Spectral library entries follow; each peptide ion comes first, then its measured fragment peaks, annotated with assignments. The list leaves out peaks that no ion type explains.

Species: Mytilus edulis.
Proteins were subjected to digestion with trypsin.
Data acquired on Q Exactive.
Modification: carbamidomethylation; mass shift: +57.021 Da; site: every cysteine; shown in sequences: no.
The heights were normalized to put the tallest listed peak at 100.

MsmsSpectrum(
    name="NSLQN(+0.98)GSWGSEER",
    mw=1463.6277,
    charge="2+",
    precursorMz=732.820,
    data=[(101.071,9,"immonium Q"),(158.092,2,"y1-NH3"),(159.091,7,"immonium W"),(173.128,10,"internal SL-CO"),(174.087,18,"a2"),(175.118,14,"y1"),(183.112,5,"internal SL-H2O"),(184.071,8,"b2-H2O"),(201.123,8,"internal SL"),(202.082,33,"b2"),(242.150,7,"internal LQ"),(287.170,4,"a3"),(297.155,22,"b3-H2O"),(298.136,7,"b3-NH3"),(304.160,13,"y2"),(315.165,29,"b3"),(433.203,4,"y3"),(520.234,9,"y4"),(566.733,12,"y10-H2O 2+"),(577.255,34,"y5"),(763.334,16,"y6"),(850.365,15,"y7"),(907.387,54,"y8"),(1004.404,10,"y9-H2O"),(1005.394,11,"y9-NH3"),(1022.414,100,"y9"),(1132.457,10,"y10-H2O"),(1133.448,30,"y10-NH3"),(1150.471,47,"y10"),(1263.556,7,"y11")]
)
Reliability: firm, 99%